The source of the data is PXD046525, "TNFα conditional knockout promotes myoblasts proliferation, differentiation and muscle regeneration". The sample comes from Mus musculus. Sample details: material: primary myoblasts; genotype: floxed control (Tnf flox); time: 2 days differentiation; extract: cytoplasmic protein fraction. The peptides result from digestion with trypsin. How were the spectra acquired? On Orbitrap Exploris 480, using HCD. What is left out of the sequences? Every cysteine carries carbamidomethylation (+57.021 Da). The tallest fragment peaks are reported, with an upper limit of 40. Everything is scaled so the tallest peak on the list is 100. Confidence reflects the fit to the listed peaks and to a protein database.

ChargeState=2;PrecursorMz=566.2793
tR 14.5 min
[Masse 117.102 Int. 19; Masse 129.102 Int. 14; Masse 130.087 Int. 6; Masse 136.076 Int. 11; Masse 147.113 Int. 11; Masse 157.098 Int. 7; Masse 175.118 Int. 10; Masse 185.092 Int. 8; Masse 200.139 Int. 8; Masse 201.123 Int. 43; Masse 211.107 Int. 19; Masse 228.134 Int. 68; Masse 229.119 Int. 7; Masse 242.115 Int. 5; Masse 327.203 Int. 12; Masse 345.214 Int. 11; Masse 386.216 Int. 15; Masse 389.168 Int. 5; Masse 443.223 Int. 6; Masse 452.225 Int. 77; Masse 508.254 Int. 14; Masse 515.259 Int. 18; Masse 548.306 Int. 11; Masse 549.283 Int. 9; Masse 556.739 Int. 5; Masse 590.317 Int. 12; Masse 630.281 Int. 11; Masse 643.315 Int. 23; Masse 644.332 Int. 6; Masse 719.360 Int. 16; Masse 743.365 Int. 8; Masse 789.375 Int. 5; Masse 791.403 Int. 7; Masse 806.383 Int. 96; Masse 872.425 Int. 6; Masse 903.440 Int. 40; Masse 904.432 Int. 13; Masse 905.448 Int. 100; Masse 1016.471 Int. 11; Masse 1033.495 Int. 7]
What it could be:
1. DLPSESSAPTK	0.99
Mods: none
Calculated monoisotopic mass: 1130.5455 Da
Precursor mass error: -1.3 ppm
Cleavages seen: 6 of 10
Source protein: PDZ domain-containing protein 8 (Pdzd8, B9EJ80)
Protein positions: 653-663
Residues the ladder does not order: D1-L2, S6-A8, P9-T10
Peak identities: y1-H2O = 129.102; y1-NH3 = 130.087; y1 = 147.113; int(PS-CO) = 157.098; int(PS) = 185.092; a2 = 201.123; b2-H2O = 211.107; b2 = 229.119; y3-H2O = 327.203; y3 = 345.214; y9-H2O^2+ = 443.223; y9^2+ = 452.225; y6 = 590.317; y7 = 719.360; y8-NH3 = 789.375; y8 = 806.383; y9 = 903.440
Another precursor seems to contribute: STAEIDAPDGR, charge 2, m/z 566.27; its peaks: y1 = 175.118; b4 = 389.168; y5 = 515.259; y6 = 630.281; y7 = 743.365